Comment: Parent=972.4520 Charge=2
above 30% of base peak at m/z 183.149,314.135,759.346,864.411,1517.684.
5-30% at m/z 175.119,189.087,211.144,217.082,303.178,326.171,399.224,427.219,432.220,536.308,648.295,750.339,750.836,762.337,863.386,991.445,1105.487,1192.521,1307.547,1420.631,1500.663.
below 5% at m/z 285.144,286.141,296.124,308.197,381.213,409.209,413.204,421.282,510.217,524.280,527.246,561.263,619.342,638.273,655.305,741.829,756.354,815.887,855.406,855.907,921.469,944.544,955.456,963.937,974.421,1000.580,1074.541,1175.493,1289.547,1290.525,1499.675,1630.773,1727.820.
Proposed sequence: SEPLPLDSNQTNSEEQR [0.99]
Modified residues: none
Error: +1.3 ppm
Bond coverage: 15 of 16
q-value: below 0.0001
From protein: Aspartate--tRNA ligase (aspS, Q7MB41)
Assigned peaks:
* 759.346 = y13++
* 1517.684 = y13
* 183.149 = PL-CO internal
* 314.135 = b3
* 864.411 = y15++
* 211.144 = PL internal
* 1307.547 = y11
* 1192.521 = y10
* 750.836 = y13-NH3++
* 217.082 = b2
* 863.386 = y7
* 326.171 = PLD internal
* 427.219 = b4
* 399.224 = a4
* 1105.487 = y9
* 303.178 = y2
* 991.445 = y8
* 750.339 = y13-H2O++
* 762.337 = y6
* 1420.631 = y12
* 648.295 = y5
* 189.087 = a2
* 536.308 = PLPLD internal
* 432.220 = y3
* 1500.663 = y13-NH3
* 175.119 = y1
* 855.907 = y15-NH3++
* 815.887 = y14++
* 1630.773 = y14
* 1727.820 = y15
* 561.263 = y4
* 409.209 = b4-H2O
* 655.305 = PLDSNQ internal
* 296.124 = b3-H2O
* 527.246 = PLDSN internal
* 308.197 = PLP internal
* 421.282 = PLPL internal
* 1499.675 = y13-H2O
* 413.204 = PLDS internal
* 286.141 = a3
* 855.406 = y15-H2O++
* 1290.525 = y11-NH3
* 1175.493 = y10-NH3
* 974.421 = y8-NH3
* 1289.547 = y11-H2O
* 619.342 = b6-H2O
* 963.937 = prec-NH3++

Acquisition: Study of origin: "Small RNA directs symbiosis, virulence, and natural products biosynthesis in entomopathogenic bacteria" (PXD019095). The sample originates from Photorhabdus laumondii. The digesting enzyme was trypsin. MS/MS acquired on Q Exactive.